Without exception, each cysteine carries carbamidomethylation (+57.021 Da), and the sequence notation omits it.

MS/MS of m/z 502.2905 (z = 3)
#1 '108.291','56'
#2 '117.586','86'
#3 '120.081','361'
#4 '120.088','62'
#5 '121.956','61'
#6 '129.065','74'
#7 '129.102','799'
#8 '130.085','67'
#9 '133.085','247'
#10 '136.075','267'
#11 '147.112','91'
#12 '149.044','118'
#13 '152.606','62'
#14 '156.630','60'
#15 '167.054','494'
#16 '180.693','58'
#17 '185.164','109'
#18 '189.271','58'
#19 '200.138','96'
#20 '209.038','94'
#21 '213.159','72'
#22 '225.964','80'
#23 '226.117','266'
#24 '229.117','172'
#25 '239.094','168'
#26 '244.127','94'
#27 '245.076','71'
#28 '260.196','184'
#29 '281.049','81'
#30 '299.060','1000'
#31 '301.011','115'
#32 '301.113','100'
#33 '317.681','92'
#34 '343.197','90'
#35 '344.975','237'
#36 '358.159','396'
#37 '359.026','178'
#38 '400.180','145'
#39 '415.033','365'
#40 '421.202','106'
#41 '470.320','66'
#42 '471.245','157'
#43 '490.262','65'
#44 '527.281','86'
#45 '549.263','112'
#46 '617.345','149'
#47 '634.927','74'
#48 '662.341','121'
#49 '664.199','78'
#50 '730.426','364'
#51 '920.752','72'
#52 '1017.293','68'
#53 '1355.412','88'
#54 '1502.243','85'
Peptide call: YKEQLILDELLK (confidence 0.99)
Molecular formula: C70H117N15O21; Calculated mass: 1503.8548 Da; Precursor error: -3.4 ppm; Bond coverage: 7 of 11; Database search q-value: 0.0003; Organism: Nitrospira moscoviensis; Observed mass: 1503.850 Da
Ion assignments:
mz,ion
129.102,y1-H2O
130.085,y1-NH3
136.075,imm(Y)
147.112,y1
260.196,y2
421.202,b3
549.263,b4
617.345,y5
662.341,b5
730.426,y6

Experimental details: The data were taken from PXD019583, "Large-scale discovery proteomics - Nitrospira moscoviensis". This one is from Nitrospira moscoviensis. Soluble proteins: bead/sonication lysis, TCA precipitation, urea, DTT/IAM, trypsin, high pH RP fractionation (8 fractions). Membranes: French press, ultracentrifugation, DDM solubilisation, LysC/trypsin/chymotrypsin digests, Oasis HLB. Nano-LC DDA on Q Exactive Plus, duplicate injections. Recorded for this sample: run type: fraction series; strain: M-1; genome: NZ_CP011801.1; material: cells; medium: NOB mineral salts medium with nitrite; setting: membrane bioreactor, steady state; extract: soluble protein fraction, high pH reversed-phase fractionated; fraction: high pH fraction 5. Digestion protease: trypsin.